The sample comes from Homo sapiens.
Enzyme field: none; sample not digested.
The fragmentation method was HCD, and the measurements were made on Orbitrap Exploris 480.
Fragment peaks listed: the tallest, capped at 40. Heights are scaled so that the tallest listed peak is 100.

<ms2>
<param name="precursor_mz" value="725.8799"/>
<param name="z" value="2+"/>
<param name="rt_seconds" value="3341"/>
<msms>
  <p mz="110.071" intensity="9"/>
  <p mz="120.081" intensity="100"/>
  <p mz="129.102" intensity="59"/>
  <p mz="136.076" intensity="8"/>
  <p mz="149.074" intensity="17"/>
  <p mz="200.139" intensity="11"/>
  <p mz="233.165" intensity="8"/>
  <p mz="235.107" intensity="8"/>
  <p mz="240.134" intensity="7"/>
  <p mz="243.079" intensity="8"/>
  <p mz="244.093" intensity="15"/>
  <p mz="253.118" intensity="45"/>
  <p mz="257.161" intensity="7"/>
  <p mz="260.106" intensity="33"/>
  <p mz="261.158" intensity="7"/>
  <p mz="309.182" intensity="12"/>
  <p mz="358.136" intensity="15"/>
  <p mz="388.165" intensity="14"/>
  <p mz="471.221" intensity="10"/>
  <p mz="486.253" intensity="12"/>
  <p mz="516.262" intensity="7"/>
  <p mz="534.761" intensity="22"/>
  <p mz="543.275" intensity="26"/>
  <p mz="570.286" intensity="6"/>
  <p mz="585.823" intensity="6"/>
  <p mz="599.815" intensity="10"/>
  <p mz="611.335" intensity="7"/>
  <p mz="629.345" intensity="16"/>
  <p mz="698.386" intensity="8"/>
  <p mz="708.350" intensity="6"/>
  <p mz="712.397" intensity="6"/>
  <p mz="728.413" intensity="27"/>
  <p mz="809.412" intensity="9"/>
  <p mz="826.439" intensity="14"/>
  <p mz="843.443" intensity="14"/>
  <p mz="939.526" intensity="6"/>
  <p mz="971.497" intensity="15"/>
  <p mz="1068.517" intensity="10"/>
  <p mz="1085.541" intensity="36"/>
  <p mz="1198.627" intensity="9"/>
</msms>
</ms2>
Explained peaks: y2 253.118, b2 260.106, b3 388.165, b4 516.262, b5 629.345, b6 728.413, b7 843.443, b8 971.497, b8 2+ 486.253, b9 1085.541, b9 2+ 543.275, b10 1198.627, b10 2+ 599.815, y2-H2O 235.107, b2-NH3 243.079, b5-H2O 611.335, b9-NH3 1068.517, b9-NH3 2+ 534.761, IF-CO internal 233.165, DQ internal 244.093, QK internal 257.161, IF internal 261.158, DQN internal 358.136, DQNI internal 471.221, F immonium 120.081
Best match: MQQKLVDQNIFS [high, 90%]
PTMs: none
Molecular formula: C63H103N17O20S
Monoisotopic mass: 1449.7286 Da
Error: +11.5 ppm
Intensity explained: 73%
Bond coverage: 9 of 11
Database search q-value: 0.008
Source protein: Cathepsin D (CTSD, P07339)
Position in protein: 219-230
Measured neutral mass: 1449.745 Da